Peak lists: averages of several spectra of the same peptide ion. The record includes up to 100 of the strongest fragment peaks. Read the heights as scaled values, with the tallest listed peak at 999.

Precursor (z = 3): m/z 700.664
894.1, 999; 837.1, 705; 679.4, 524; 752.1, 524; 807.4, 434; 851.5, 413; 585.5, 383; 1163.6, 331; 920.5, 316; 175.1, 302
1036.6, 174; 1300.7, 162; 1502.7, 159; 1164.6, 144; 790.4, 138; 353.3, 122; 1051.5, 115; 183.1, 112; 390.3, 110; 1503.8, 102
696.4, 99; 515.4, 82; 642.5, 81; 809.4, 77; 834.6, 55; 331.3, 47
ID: SLLNGISDHQDIQC(cam)ENTR 99%
Mods: carbamidomethylation on C14; Formula: C84H138N28O33S; Cleavages seen: 10 of 17; Order not shown by the fragments: S1-L3, G5-I6, S7-D8, Q10-D11, C14-E15, N16-T17
Annotated peaks: y1 = 175.1, b2-H2O = 183.1, y5-H2O^2 = 331.3, y3 = 390.3, y5 = 679.4, y12^2 = 752.1, y6-NH3 = 790.4, y6 = 807.4, y14^2 = 837.1, y15^2 = 894.1, y7 = 920.5, y9 = 1163.6, y9 iso1 = 1164.6, y10 = 1300.7, y12 = 1502.7, y12 iso1 = 1503.8

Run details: Species of origin: Zea mays. Fragmentation type: HCD. The fragment scans are low resolution (about ±0.5 m/z).